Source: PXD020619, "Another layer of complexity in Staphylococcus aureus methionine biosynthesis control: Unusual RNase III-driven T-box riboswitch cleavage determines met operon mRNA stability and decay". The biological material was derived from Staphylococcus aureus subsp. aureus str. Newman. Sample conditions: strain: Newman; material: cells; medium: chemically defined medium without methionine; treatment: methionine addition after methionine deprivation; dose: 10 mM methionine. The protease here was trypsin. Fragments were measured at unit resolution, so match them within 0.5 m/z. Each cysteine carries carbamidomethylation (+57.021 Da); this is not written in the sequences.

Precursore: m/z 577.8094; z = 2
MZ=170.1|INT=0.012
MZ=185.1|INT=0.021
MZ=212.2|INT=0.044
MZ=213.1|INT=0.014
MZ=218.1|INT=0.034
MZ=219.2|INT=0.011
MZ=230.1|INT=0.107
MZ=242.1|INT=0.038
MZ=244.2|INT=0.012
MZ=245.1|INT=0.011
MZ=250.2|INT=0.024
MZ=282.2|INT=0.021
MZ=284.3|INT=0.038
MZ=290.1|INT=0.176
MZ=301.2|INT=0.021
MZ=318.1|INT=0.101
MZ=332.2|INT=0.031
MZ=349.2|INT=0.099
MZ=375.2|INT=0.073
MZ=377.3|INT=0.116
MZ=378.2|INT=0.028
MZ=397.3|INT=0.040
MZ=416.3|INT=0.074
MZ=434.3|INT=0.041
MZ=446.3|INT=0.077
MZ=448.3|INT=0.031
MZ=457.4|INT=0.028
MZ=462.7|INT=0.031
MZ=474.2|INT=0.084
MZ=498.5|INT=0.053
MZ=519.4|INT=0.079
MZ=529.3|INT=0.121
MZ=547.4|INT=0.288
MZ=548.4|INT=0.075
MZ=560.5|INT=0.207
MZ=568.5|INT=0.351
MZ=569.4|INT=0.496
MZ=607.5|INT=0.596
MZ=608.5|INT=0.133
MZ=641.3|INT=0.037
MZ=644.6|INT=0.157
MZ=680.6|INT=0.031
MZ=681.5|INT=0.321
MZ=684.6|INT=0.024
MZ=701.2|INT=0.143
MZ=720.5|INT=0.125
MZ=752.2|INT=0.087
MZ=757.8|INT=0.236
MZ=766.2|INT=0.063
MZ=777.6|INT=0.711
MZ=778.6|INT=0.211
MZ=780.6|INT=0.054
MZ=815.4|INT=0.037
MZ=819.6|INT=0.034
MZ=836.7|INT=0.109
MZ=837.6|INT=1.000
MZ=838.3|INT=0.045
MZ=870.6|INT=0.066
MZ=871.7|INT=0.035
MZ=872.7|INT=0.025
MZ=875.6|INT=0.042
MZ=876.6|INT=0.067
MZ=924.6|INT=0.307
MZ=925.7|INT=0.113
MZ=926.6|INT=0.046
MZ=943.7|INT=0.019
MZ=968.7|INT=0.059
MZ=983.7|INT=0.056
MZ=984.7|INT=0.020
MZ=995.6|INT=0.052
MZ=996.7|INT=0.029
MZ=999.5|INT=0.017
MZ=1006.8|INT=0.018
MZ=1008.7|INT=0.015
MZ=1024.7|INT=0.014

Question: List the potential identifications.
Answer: WMGVLNLEGK(+8), 0.99

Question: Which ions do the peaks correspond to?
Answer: y2 (212.2) | a2 (290.1) | b2 (318.1) | b3 (375.2) | a4 (446.3) | b4 (474.2) | y5 (568.5) | y6 (681.5) | b6 (701.2) | y7 (780.6) | y8-H2O (819.6) | y8 (837.6) | y9 (968.7) | b9-NH3 (983.7) | b9-NH3 isotope (984.7)

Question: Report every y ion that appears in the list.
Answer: y2, y5, y6, y7, y8 and y9.

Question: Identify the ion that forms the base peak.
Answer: m/z 837.6 is assigned as y8, that is, the last 8 residues (GVLNLEGK), charge 1+.